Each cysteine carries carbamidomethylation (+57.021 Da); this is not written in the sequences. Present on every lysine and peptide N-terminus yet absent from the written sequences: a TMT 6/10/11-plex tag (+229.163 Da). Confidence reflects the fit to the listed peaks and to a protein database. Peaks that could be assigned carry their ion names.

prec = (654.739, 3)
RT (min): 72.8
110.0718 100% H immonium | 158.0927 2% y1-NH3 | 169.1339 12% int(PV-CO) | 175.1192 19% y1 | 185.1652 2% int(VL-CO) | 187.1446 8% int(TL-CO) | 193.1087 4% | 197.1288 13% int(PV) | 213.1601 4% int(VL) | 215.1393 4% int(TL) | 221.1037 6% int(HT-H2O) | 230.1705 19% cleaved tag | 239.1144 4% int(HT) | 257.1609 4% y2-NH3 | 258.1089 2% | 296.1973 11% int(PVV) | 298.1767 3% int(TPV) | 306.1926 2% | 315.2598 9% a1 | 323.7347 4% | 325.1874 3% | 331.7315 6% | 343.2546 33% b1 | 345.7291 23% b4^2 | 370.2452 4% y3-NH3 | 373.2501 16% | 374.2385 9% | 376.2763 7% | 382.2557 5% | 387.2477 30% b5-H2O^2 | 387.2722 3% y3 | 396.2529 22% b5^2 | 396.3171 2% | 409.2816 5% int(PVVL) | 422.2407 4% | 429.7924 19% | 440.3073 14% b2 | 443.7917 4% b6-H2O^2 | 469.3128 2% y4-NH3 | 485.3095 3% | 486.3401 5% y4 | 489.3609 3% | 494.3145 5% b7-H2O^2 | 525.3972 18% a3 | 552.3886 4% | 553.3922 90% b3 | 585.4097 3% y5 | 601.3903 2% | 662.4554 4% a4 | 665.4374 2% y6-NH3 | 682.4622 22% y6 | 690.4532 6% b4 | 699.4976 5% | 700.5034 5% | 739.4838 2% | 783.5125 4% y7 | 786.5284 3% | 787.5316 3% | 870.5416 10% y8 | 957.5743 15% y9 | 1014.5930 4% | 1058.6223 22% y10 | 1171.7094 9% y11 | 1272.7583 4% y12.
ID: LPLHTLTSSTPVVLVR
Probability correct: 0.99
PTMs: only the fixed ones
Calculated monoisotopic mass: 1961.1876 Da
Explained intensity: 83%
Bond coverage: 14 of 15
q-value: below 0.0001
Organism: Mus musculus
Residues whose order the peaks leave open: L14-V15

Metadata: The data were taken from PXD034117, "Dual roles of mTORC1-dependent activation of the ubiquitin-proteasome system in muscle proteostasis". The specimen is from Mus musculus. Sample conditions: material: skeletal muscle. The peptides result from digestion with trypsin. Instrument for these spectra: Q Exactive HF.